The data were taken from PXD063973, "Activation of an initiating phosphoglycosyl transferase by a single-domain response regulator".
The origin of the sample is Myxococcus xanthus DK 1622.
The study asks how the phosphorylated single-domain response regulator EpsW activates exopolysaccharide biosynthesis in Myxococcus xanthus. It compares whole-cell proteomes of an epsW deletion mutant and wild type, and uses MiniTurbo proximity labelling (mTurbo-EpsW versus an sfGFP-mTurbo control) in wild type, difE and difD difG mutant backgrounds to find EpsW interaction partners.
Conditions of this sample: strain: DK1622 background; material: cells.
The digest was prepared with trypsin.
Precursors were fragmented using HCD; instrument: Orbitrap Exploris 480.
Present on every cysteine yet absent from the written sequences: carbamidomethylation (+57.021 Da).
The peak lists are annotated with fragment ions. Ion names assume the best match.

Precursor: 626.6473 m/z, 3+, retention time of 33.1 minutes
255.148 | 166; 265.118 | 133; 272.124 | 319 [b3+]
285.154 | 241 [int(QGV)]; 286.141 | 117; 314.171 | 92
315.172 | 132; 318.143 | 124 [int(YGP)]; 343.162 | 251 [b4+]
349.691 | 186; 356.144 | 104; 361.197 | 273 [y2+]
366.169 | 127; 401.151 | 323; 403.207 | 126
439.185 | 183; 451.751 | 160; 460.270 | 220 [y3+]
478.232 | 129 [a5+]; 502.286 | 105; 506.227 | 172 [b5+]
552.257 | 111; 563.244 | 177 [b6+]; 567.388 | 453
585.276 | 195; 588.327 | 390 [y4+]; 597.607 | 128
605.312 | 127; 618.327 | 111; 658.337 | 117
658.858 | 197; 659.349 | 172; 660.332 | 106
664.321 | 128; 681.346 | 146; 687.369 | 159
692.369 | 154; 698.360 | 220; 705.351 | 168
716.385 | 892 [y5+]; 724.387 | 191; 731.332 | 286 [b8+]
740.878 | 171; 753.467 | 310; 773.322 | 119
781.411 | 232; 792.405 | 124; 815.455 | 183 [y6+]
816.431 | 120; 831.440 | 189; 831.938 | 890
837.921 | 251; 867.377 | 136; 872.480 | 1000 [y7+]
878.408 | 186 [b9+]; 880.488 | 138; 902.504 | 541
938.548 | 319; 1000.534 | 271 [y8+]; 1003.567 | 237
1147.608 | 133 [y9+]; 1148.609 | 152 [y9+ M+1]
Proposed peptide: N(+0.98)GVAYGPAFQGVQQVWR (confidence 0.98)
Modifications: deamidation on N1; Chemical formula: C86H124N24O24; Calculated monoisotopic mass: 1876.9220 Da; Precursor mass error: -1.0 ppm; Share of listed intensity explained: 39%; Bond coverage: 12 of 16; Taxon: Myxococcus xanthus; Neutral mass: 1876.920 Da; Order not shown by the fragments: N1-V3, P7-A8, W16-R17